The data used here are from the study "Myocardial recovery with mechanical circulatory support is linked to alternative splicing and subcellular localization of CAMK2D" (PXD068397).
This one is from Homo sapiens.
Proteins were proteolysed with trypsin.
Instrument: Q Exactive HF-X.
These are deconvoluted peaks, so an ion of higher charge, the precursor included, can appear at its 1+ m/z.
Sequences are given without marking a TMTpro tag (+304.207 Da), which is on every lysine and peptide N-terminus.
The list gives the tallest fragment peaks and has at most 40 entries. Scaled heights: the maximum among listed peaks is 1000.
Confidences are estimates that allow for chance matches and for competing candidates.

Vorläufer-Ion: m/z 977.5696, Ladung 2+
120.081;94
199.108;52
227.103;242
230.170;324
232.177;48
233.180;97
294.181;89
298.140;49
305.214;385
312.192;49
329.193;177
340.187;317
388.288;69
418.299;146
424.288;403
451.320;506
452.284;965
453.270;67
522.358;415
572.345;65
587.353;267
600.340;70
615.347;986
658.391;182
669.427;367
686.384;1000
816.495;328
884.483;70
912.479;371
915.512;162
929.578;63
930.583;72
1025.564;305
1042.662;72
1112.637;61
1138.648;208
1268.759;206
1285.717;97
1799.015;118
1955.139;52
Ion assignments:
  686.384 b(3)
  615.347 b(2)
  452.284 b(1)
  451.320 y(1)
  522.358 y(2)
  424.288 a(1)
  305.214 cleaved tag
  912.479 b(5)
  669.427 y(3)
  816.495 y(4)
  340.187 int PEL
  1025.564 b(6)
  587.353 a(2)
  227.103 int PE
  1138.648 b(7)
  1268.759 y(8)
  658.391 a(3)
  1285.717 b(8)
  120.081 imm F
  930.583 y(5) 13C
  1042.662 y(6)
  600.340 int PELLF
  884.483 a(5)
  453.270 int PELL
  929.578 y(5)
  199.108 int PE-CO
  298.140 int APE
Proposed peptide: FYAPELLFFAK
Match confidence: 0.99
PTMs: only the fixed ones
Elemental formula: C86[13C]14H146N14[15N]4O21
Calculated monoisotopic mass: 1953.1261 Da
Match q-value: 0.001
Protein: Albumin (ALB, P02768)
Protein positions: 173-183
Organism: Homo sapiens
Measured neutral mass: 1953.125 Da
Termini: one end was not made by the enzyme
Residues whose order the peaks leave open: P4-E5